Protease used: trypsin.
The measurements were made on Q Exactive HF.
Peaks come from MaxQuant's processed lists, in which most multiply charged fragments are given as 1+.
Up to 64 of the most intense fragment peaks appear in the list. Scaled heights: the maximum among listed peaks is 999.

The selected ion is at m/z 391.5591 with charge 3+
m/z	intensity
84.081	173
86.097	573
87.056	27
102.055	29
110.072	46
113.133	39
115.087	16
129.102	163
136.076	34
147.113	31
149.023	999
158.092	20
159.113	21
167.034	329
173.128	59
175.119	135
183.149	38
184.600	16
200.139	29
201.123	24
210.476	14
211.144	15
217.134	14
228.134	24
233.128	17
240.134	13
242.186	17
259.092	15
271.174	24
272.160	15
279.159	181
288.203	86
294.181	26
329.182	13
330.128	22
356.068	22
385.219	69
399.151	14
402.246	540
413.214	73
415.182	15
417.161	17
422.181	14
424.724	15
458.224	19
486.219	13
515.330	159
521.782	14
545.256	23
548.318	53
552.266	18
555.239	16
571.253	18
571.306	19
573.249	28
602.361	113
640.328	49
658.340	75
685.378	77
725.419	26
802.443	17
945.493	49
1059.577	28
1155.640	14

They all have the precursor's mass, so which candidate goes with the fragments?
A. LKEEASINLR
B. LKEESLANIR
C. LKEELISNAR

LKEEASINLR, labeled A.

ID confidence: 0.99
Identified fragments:
m/z 86.10: immonium L/I
m/z 402.25: y3
m/z 84.08: immonium K-NH3
m/z 515.33: y4
m/z 175.12: y1
m/z 602.36: y5
m/z 288.20: y2
m/z 658.34: b6
m/z 385.22: y3-NH3
m/z 640.33: b6-H2O
m/z 102.06: immonium E
m/z 1059.58: y9
m/z 87.06: immonium N
m/z 271.17: y2-NH3
m/z 330.13: EEA internal
m/z 158.09: y1-NH3
m/z 458.22: KEEA internal
m/z 571.31: b5
m/z 802.44: y7
m/z 242.19: b2
m/z 417.16: EEAS internal
m/z 272.16: ASI internal
m/z 521.78: y9-NH3++